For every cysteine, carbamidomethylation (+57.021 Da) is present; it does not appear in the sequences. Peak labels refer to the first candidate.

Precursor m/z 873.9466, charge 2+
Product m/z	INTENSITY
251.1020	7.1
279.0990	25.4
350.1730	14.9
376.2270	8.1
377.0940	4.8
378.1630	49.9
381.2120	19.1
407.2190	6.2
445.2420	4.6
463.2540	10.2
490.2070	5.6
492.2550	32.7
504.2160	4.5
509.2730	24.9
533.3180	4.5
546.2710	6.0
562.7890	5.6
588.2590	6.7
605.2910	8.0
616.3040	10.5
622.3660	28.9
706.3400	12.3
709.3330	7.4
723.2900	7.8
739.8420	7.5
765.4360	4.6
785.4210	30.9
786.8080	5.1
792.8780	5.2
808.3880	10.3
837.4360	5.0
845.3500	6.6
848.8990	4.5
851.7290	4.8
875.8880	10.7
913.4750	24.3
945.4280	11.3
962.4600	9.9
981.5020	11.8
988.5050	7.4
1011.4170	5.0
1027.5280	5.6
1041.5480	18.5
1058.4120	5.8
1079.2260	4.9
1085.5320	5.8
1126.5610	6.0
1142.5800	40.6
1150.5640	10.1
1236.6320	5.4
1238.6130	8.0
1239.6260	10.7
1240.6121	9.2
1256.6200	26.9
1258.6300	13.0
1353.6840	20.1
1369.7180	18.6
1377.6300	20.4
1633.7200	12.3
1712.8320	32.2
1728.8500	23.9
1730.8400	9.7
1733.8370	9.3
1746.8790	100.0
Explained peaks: a2 (251.1020), b2 (279.0990), a3 (350.1730), b3 (378.1630), y3 (381.2120), y4-NH3 (492.2550), y4 (509.2730), y9-H2O++ (562.7890), b5-NH3 (588.2590), b5 (605.2910), y5 (622.3660), b6 (706.3400), y6 (785.4210), y7 (913.4750), b8-NH3 (945.4280), b8 (962.4600), y8 (1041.5480), y9 (1142.5800), b10 (1238.6130), b10 isotope (1239.6260), y10 (1256.6200), y11 (1369.7180), prec (1746.8790)
Assignment: YDVLNTQQYLQYAK
Confidence: 99%
Could also be: none close
Formula: C80H119N19O25; Monoisotopic mass: 1745.8625 Da; Error: +9.3 ppm; Cleavages seen: 10 of 13; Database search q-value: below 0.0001; Precursor neutral mass: 1745.879 Da

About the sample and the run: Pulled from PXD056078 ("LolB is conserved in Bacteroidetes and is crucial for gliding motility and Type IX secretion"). The biological material was derived from Flavobacterium johnsoniae. The enzyme used for digestion was trypsin. Which instrument? timsTOF Pro.